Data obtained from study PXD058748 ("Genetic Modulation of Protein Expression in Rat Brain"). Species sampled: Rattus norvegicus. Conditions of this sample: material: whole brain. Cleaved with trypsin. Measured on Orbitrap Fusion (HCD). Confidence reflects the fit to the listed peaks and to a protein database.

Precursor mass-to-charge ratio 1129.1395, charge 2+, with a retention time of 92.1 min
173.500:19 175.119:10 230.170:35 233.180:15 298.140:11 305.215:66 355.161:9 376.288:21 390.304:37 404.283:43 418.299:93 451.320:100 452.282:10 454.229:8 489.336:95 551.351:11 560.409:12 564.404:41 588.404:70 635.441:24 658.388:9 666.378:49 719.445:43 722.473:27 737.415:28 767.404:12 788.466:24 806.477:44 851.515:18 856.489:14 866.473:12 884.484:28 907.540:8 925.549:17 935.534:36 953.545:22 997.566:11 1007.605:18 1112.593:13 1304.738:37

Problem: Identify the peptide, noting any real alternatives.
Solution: [+304.2071]-IAVMSFPAEGVESAIK[+304.2071]
Confidence: 99%

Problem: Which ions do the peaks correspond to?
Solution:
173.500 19 unknown
175.119 10 unknown
230.170 35 unknown
233.180 15 unknown
298.140 11 int. PAE
305.215 66 intact tag
355.161 9 int. PAEG
376.288 21 unknown
390.304 37 a1
404.283 43 unknown
418.299 93 b1
451.320 100 y1
452.282 10 unknown
454.229 8 int. PAEGV
489.336 95 b2
551.351 11 unknown
560.409 12 a3
564.404 41 y2
588.404 70 b3
635.441 24 y3
658.388 9 unknown
666.378 49 unknown
719.445 43 b4
722.473 27 y4
737.415 28 unknown
767.404 12 unknown
788.466 24 b5-18
806.477 44 b5
851.515 18 y5
856.489 14 unknown
866.473 12 unknown
884.484 28 unknown
907.540 8 unknown
925.549 17 a6
935.534 36 b6-18
953.545 22 b6
997.566 11 unknown
1007.605 18 y7
1112.593 13 unknown
1304.738 37 y10

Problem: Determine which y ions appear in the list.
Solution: y1, y2, y3, y4, y5, y7 and y10.

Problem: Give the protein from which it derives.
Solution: Cyclin-G-associated kinase (Gak, P97874), residues 415 to 430.

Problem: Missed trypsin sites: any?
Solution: There are none.

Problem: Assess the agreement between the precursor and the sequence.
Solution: Referenced to the computed m/z of 1129.1415, the error is -1.8 ppm.